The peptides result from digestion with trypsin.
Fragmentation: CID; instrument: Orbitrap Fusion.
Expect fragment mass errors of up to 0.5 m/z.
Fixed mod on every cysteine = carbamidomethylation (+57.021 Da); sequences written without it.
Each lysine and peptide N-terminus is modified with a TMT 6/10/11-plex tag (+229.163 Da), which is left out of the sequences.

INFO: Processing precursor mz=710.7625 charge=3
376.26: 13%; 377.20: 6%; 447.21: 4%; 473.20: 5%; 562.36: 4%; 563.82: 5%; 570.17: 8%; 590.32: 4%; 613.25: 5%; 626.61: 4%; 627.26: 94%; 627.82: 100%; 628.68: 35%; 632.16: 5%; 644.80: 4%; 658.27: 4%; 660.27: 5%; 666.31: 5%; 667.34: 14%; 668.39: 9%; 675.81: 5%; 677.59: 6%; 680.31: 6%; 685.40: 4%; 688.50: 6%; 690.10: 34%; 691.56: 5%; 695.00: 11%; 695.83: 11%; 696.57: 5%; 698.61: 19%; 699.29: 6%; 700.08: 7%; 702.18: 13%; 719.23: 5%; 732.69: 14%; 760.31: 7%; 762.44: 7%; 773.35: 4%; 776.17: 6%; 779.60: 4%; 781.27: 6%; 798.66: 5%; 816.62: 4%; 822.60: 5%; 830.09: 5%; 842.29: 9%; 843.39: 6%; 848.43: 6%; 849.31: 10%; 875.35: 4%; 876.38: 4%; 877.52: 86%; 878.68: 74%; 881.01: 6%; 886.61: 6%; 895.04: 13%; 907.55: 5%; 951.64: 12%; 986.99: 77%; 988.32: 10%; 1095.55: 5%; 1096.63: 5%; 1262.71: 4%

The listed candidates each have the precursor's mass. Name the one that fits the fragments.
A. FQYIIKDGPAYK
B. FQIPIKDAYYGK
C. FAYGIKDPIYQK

C, which is FAYGIKDPIYQK.

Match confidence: 99%
Assigned peaks: 376.26: y1, 627.82: b7++, 667.34: y3, 732.69: b9++, 762.44: y4-H2O, 842.29: y10++, 877.52: y5